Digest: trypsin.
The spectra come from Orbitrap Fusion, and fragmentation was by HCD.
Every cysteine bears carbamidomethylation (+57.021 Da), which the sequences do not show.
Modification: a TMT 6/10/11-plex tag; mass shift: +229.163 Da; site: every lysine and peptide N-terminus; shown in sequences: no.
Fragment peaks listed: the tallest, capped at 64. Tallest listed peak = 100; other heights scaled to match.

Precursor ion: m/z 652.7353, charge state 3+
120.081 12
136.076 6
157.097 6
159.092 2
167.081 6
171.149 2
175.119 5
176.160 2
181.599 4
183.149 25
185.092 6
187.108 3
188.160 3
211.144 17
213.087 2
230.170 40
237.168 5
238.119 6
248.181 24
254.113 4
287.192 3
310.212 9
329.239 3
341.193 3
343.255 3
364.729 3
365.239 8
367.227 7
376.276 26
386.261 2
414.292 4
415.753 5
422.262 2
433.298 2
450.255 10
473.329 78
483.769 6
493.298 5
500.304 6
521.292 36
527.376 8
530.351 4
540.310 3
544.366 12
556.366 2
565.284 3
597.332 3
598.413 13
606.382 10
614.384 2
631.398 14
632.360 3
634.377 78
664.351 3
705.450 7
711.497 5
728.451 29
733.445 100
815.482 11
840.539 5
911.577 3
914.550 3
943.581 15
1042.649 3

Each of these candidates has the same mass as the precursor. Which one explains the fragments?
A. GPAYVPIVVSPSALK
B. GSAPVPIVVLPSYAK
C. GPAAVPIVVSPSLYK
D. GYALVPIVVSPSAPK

Choice D, GYALVPIVVSPSAPK. Matched b and y ion counts: 2 for A, 2 for B, 2 for C and 16 for D.

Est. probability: 99%
Peaks accounted for:
136.076  immonium Y
157.097  int. SP-CO
167.081  int. SP-H2O
183.149  int. PI-CO
185.092  int. SP
187.108  int. VS
211.144  int. PI
230.170  intact tag
237.168  y2(2+)
287.192  b1
310.212  int. LVP
364.729  y5(2+)
376.276  y1
422.262  a2
450.255  b2
473.329  y2
493.298  a3
521.292  b3
544.366  y3
606.382  a4
631.398  y4
634.377  b4
705.450  a5
728.451  y5
733.445  b5
815.482  y6
914.550  y7
943.581  b7
1042.649  b8